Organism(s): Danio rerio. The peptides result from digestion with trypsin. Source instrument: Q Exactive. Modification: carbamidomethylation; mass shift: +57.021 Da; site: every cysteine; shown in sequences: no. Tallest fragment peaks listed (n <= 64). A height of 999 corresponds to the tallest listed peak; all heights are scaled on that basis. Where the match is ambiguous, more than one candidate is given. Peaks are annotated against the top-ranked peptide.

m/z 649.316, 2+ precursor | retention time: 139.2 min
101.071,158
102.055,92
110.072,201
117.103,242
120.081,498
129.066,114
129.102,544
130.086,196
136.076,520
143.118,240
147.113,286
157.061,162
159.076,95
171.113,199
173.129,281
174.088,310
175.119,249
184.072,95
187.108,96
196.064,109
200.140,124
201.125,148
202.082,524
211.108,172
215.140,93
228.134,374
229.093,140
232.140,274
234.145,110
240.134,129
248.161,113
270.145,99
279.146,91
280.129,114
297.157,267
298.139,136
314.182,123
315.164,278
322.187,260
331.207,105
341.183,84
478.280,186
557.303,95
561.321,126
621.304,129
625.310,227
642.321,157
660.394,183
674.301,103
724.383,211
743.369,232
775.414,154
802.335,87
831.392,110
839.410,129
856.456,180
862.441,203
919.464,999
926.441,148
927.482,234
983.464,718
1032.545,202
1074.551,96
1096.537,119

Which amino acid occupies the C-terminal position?
The residue is arginine (R).

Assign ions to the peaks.
y1 +R: 175.119
y2 +G: 232.140
y3 +V: 331.207
y4 +F: 478.280
y5 +M[Oxidation]: 625.310
y6 +V: 724.383
y7 +D: 839.410
y8 +S: 926.441
y9 +G: 983.464
y10 +L: 1096.537
b2 +NS: 202.082
b3 +L: 315.164
y3-NH3: 314.182
y7-CH4SO: 775.414
y8-CH4SO: 862.441
y9-CH4SO: 919.464
y10-CH4SO: 1032.545
b2-H2O: 184.072
b3-H2O: 297.157
b3-NH3: 298.139
b8-H2O: 802.335
a2: 174.088
Imm-F: 120.081

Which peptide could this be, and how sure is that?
{"NSLGSDVM[Oxidation]FVGR": "99%"}